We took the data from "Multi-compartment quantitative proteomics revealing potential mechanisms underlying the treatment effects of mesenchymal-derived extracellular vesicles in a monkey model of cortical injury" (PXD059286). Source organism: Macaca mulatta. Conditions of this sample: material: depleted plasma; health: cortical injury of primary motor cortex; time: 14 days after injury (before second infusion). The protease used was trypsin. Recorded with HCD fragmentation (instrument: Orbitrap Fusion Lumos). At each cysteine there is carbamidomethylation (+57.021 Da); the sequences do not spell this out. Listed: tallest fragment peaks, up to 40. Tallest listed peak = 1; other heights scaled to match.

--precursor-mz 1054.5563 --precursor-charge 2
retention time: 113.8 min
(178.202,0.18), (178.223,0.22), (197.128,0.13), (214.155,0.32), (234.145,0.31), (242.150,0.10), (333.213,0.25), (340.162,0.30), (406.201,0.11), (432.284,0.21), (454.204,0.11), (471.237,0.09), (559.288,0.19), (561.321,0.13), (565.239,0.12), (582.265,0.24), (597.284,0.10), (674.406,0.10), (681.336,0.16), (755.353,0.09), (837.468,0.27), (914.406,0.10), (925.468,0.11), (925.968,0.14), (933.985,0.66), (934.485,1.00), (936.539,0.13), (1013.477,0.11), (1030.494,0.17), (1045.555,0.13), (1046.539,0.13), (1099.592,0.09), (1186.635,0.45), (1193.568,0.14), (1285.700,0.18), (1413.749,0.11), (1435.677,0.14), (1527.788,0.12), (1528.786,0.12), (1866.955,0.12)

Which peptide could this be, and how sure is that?
QLPGGQNQVSYVYLEVVSK
Confidence: almost certain
Lower-ranked matches: -

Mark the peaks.
a2 at 214.155, y2 at 234.145, b2 at 242.150, y3 at 333.213, int PGGQ at 340.162, y4 at 432.284, int PGGQN at 454.204, y5 at 561.321, int PGGQNQ at 582.265, y6 at 674.406, y7 at 837.468, y17-NH3 2+ at 925.468, y17-NH3 2+ M+1 at 925.968, y17 2+ at 933.985, y17 2+ M+1 at 934.485, y8 at 936.539, p-H2O 2+ at 1045.555, y9 at 1099.592, y10 at 1186.635, y11 at 1285.700, y12 at 1413.749, y13 at 1527.788, y13 M+1 at 1528.786, y17 at 1866.955

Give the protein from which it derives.
Complement C5 (C5, F7GHV1), residues 91 to 109.

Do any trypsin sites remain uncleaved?
None were missed.

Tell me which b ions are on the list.
b2.